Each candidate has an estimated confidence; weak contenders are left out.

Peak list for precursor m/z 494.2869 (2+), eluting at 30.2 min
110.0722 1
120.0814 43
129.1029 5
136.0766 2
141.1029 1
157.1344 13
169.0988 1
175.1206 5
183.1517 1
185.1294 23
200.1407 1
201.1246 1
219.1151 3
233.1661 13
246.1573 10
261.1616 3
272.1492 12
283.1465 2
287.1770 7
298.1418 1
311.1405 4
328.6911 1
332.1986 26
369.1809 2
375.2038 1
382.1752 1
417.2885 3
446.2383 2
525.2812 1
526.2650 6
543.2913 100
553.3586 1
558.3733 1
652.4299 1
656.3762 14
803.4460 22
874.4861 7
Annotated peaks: y1 +R at 175.1206 | y2 +A at 246.1573 | y3 +E at 375.2038 | y4 +A at 446.2383 | y5 +P at 543.2913 | y5²⁺ at 272.1492 | y6 +I at 656.3762 | y6²⁺ at 328.6911 | y7 +F at 803.4460 | y8 +A at 874.4861 | b2 +LA at 185.1294 | b3 +F at 332.1986 | y5-H2O at 525.2812 | y5-NH3 at 526.2650 | a2 at 157.1344 | internal-PA-CO at 141.1029 | internal-PA at 169.0988 | internal-AF at 219.1151 | internal-FI-CO at 233.1661 | internal-FI at 261.1616 | internal-PAE at 298.1418 | internal-PAEA at 369.1809 | imm. F at 120.0814
First choice: LAFIPAEAR (almost certain, 99%)
Elemental formula: C46H74N12O12; Theoretical neutral mass: 986.5549 Da; Precursor error: +4.4 ppm; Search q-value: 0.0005; Taxon: Acididesulfobacillus acetoxydans; Residues the ladder does not order: none

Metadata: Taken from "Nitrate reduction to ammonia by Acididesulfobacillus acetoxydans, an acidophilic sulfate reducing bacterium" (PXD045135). The specimen is from Acididesulfobacillus acetoxydans. Proteolysis was carried out with trypsin. The instrument in this experiment was Orbitrap Exploris 480; ions were fragmented by HCD.